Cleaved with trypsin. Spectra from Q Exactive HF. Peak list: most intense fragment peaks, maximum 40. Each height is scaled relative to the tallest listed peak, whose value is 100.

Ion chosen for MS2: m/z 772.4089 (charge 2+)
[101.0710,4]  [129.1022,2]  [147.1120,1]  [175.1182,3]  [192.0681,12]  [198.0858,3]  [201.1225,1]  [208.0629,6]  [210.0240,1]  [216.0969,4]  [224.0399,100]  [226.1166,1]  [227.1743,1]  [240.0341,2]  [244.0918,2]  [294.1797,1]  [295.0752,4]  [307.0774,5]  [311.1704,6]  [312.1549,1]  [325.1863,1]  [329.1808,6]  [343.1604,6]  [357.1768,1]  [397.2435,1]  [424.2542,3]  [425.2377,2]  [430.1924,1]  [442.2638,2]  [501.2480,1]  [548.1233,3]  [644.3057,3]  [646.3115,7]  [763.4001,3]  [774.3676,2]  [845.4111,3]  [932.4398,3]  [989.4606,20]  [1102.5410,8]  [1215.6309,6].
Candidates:
* QSILLGSAQPTSGER	high, 99%
Elemental formula: C64H110N20O24
Precursor error: +2.0 ppm
Matched intensity: 37%
Cleavages seen: 9 of 14
Fragment assignments: 175.1182 y1 +R, 646.3115 y6, 774.3676 y7 +Q, 845.4111 y8 +A, 932.4398 y9 +S, 989.4606 y10 +G, 1102.5410 y11 +L, 1215.6309 y12 +L, 216.0969 b2 +QS, 329.1808 b3 +I, 442.2638 b4 +L, 198.0858 b2-H2O, 311.1704 b3-H2O, 312.1549 b3-NH3, 424.2542 b4-H2O, 425.2377 b4-NH3, 101.0710 a1, 763.4001 precursor-H2O++, 343.1604 internal-PTSG